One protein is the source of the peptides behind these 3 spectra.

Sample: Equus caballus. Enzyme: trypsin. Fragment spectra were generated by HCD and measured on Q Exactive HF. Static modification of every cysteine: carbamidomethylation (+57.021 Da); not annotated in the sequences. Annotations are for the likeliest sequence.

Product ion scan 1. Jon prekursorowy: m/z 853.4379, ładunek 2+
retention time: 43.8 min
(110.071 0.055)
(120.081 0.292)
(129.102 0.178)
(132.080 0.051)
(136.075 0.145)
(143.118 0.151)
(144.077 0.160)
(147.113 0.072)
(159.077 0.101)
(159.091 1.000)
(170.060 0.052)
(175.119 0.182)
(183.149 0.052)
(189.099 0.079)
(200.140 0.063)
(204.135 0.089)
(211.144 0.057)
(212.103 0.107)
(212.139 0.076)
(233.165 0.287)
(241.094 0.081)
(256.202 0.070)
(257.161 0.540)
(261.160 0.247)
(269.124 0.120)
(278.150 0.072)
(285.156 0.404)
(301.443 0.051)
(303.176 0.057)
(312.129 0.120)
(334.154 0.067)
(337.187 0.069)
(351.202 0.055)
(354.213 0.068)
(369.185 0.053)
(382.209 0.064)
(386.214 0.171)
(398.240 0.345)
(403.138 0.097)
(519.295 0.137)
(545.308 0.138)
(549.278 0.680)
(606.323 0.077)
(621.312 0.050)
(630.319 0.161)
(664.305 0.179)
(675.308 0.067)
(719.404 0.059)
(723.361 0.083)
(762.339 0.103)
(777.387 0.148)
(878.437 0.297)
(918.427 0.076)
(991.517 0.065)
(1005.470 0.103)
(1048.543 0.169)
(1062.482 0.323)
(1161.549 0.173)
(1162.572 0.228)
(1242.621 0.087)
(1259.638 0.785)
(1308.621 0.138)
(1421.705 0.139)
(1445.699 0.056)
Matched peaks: 120.081 imm(F) | 136.075 imm(Y) | 159.091 imm(W) | 175.119 y_1 | 212.103 internal PN | 233.165 a_2 | 261.160 b_2 | 269.124 internal PNG | 285.156 internal NGL | 334.154 internal FW | 369.185 y_3-NH3 | 382.209 internal PNGL | 386.214 y_3 | 549.278 y_4 | 621.312 y_11-H2O^2 | 630.319 y_11^2 | 664.305 y_5 | 723.361 y_12^2 | 777.387 y_6 | 878.437 y_7 | 991.517 y_8 | 1048.543 y_9 | 1242.621 y_11-NH3 | 1259.638 y_11
Candidate peptides:
1) IFWPNGLTIDYPNR [almost certain, 99%]

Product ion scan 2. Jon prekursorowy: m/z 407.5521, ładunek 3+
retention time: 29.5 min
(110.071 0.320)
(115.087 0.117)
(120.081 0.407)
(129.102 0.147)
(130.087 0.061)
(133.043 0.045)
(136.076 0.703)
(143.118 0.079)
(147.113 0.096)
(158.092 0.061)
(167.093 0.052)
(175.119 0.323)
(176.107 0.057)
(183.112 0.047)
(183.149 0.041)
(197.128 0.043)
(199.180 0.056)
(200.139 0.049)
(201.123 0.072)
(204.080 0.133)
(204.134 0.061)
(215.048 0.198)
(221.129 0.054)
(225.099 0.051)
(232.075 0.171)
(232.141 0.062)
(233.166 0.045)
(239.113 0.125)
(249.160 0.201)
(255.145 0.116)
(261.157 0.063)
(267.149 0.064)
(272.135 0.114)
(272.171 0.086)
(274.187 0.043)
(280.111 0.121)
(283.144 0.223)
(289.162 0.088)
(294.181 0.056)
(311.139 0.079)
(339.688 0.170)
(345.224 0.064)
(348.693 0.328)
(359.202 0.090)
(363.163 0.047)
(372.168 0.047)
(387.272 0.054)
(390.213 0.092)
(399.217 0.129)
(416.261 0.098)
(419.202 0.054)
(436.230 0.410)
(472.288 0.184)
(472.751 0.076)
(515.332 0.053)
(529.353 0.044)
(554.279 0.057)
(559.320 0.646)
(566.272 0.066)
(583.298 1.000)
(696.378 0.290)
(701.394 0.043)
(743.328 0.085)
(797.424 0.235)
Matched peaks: 110.071 imm(H) | 120.081 imm(F) | 136.076 imm(Y) | 158.092 y_1-NH3 | 175.119 y_1 | 183.112 internal SL-H2O | 201.123 internal SL | 225.099 internal HS | 239.113 internal TH | 249.160 a_2 | 255.145 y_2-NH3 | 272.171 y_2 | 283.144 internal YF-CO | 311.139 internal YF | 339.688 y_6-H2O^2 | 348.693 y_6^2 | 359.202 y_3 | 390.213 y_7-H2O^2 | 399.217 y_7^2 | 472.288 y_4 | 472.751 y_8^2 | 554.279 y_9^2 | 559.320 y_5 | 696.378 y_6 | 797.424 y_7
Candidate peptides:
1) IYFTHSLSPR [almost certain, 99%]

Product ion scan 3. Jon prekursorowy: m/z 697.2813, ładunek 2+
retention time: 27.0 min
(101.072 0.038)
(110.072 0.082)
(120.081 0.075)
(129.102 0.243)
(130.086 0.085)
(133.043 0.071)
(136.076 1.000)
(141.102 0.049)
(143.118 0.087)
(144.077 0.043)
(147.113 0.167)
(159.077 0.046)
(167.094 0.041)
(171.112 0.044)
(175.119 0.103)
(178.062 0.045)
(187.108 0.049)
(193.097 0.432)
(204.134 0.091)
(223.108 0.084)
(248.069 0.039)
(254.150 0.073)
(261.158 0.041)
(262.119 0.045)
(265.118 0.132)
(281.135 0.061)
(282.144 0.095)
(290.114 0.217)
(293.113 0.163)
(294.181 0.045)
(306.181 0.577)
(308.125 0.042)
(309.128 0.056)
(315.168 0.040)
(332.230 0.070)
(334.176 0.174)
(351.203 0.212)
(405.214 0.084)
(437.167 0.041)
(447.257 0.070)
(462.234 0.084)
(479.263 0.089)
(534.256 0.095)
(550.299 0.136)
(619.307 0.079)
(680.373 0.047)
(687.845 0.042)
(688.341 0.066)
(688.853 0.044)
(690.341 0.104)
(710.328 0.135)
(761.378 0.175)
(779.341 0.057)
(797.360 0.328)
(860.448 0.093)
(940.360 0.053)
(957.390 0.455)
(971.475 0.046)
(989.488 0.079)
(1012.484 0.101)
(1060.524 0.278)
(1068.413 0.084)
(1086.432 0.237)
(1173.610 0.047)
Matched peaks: 101.072 imm(Q) | 120.081 imm(F) | 129.102 y_1-H2O | 130.086 y_1-NH3 | 133.043 imm(C(cam)) | 136.076 imm(Y) | 147.113 y_1 | 248.069 internal CS | 265.118 internal YE-CO | 290.114 b_3-H2O | 293.113 internal YE | 294.181 y_2 | 308.125 b_3 | 334.176 y_3-NH3 | 351.203 y_3 | 437.167 b_4 | 462.234 y_4-NH3 | 479.263 y_4 | 550.299 y_5 | 710.328 y_6 | 797.360 y_7 | 940.360 y_8-NH3 | 957.390 y_8 | 1086.432 y_9
Candidate peptides:
1) GSYECSCAQGFK [almost certain, 99%]

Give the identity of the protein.
Low-density lipoprotein receptor-related protein 2 (LRP2, F6ZGI6).